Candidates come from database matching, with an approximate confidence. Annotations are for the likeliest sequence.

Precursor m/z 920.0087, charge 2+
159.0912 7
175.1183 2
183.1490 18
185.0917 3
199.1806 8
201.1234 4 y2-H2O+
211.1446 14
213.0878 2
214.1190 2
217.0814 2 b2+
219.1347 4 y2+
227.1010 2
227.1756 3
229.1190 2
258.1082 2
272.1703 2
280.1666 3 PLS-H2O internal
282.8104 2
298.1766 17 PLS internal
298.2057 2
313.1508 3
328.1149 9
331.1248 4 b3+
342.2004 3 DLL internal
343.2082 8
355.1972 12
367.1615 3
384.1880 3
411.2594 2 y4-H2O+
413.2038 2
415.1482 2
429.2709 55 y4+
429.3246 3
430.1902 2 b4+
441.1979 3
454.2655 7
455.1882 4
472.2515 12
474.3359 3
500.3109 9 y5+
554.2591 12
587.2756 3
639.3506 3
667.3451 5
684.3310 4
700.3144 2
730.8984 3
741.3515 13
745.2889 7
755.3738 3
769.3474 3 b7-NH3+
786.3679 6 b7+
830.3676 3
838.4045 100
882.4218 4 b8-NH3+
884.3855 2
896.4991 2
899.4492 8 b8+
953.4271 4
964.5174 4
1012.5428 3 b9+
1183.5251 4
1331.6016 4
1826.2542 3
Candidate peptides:
1. SENVQDLLLLDVAPLSL	confident, 99%
Molecular formula: C82H139N19O28; Calculated mass: 1838.0037 Da; Intensity explained: 29%; Bond coverage: 9 of 16; Protein match: Heat shock 70 kDa protein 1A (HSPA1A, P0DMV8); Position in protein: 385-401; Protein's organism: Homo sapiens; Residues whose order the peaks leave open: S1-E2, Q5-L7, L10-V12, P14-L15, S16-L17

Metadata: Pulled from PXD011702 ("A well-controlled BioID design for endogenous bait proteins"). Species: Homo sapiens. Proteolytic enzyme: trypsin. MS instrument: Q Exactive. Multiply charged fragments may be listed at their singly charged m/z, since the data were charge-deconvoluted.